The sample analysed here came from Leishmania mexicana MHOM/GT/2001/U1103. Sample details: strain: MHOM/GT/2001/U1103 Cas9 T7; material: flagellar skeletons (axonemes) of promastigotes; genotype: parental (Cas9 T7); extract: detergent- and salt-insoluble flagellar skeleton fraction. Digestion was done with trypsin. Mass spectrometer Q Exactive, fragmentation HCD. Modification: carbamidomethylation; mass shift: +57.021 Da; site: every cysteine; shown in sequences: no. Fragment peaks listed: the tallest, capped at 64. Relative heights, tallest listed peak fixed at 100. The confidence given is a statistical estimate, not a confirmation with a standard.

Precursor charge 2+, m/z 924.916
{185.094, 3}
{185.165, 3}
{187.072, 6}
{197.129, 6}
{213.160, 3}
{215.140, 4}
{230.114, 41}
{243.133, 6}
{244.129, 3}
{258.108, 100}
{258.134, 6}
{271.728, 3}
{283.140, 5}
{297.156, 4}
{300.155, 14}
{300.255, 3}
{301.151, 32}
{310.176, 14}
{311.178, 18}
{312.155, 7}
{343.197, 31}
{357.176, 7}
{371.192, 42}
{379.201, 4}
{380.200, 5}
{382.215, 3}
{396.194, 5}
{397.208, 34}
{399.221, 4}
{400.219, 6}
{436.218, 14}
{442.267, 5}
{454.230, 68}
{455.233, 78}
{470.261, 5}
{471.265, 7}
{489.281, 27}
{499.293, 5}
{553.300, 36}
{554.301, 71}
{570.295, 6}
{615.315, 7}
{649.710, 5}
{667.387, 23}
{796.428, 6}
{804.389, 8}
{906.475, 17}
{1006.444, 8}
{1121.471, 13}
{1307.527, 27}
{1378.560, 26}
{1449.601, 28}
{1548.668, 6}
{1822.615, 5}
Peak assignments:
  489.281 y5
  804.389 y8
  1006.444 y10
  1121.471 y11
  1307.527 y13
  1378.560 y14
  1449.601 y15
  1548.668 y16
  230.114 b3
  301.151 b4
  400.219 b5
  471.265 b6
  283.140 b4-H2O
  382.215 b5-H2O
  244.129 internal-AAT
  258.108 internal-AAD
Top candidate: SAAAVAAADDSDEADAATAR
Reliability: 0.90
Calculated monoisotopic mass: 1847.8133 Da
Share of listed intensity explained: 37%
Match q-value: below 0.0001
Organism: Leishmania mexicana
Observed mass: 1847.817 Da
Order taken from the database: S1-A3, A8-D9, S11-D12, E13-D15, A16-R20